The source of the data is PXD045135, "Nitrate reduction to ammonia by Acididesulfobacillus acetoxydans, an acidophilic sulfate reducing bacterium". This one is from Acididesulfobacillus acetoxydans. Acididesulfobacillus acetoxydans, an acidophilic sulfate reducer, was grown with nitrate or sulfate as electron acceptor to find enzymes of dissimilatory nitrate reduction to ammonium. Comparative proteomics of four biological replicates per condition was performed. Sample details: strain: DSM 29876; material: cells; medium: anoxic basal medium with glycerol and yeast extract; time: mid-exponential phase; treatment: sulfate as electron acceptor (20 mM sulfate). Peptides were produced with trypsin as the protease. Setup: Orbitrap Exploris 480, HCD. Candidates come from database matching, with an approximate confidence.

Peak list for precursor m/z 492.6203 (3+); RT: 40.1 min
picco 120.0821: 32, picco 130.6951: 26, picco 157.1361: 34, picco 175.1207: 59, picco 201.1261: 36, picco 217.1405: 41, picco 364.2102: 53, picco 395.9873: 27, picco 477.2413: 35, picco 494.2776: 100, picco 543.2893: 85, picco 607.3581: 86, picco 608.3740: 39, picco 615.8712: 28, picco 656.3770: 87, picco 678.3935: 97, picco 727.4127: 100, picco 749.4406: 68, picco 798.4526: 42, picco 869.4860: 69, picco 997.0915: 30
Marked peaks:
y1: 175.1207
y4: 494.2776
y5: 607.3581
y6: 678.3935
y7: 749.4406
b5: 543.2893
b6: 656.3770
b7: 727.4127
b7^2+: 364.2102
b8: 798.4526
b9: 869.4860
y4-17: 477.2413
immonium F: 120.0821
Assignment: RSALDLAAALFTAR - 99%
PTMs: none; Monoisotopic mass: 1474.8256 Da; Error: +9.1 ppm; Cleavages seen: 7 of 13; From protein: DGC (DEACI_1462, A0A8S0WYJ3); Protein positions: 113-126; Species: Acididesulfobacillus acetoxydans; Observed mass: 1474.839 Da; Residues whose order the peaks leave open: R1-D5, F11-A13